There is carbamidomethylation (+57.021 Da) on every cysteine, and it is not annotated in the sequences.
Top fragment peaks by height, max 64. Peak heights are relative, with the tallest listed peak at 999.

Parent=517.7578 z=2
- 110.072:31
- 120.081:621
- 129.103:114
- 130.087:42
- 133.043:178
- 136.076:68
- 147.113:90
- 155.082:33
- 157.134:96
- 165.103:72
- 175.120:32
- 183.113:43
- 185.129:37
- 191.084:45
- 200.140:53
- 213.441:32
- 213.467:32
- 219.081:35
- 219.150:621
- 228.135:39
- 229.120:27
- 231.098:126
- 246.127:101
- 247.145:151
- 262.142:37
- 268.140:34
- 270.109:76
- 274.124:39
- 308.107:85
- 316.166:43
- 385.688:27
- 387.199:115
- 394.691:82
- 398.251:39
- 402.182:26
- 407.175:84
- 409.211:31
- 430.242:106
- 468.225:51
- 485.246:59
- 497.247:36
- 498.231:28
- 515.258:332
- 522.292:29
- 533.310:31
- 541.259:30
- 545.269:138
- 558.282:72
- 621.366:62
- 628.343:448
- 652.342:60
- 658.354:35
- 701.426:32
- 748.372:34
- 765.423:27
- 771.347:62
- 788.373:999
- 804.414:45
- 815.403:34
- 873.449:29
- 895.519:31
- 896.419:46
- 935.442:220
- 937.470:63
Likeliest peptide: VFCLQRPD - confident
Modified residues: only the fixed ones
Chemical formula: C45H71N13O13S
Theoretical neutral mass: 1033.5015 Da
Taxon: Danio rerio
Measured neutral mass: 1033.501 Da
Cleavage: one end was not made by the enzyme
Order not fixed by the main ion series: P7-D8
Annotation:
* 788.373 = y6
* 120.081 = imm(F)
* 219.150 = a2
* 628.343 = y5
* 515.258 = y4
* 935.442 = y7
* 133.043 = imm(C(cam))
* 247.145 = b2
* 231.098 = y2
* 387.199 = y3
* 246.127 = internal CL-CO
* 308.107 = internal FC
* 407.175 = b3
* 394.691 = y6++
* 558.282 = internal CLQR
* 771.347 = y6-NH3
* 468.225 = y7++
* 804.414 = b6
* 274.124 = internal CL
* 398.251 = internal LQR
* 497.247 = y4-H2O
* 498.231 = y4-NH3
* 385.688 = y6-H2O++
* 402.182 = internal CLQ

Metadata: Sample species: Danio rerio. Conditions of this sample: material: gastrointestinal tract. Proteins were subjected to digestion with trypsin. Setup: Q Exactive HF, HCD.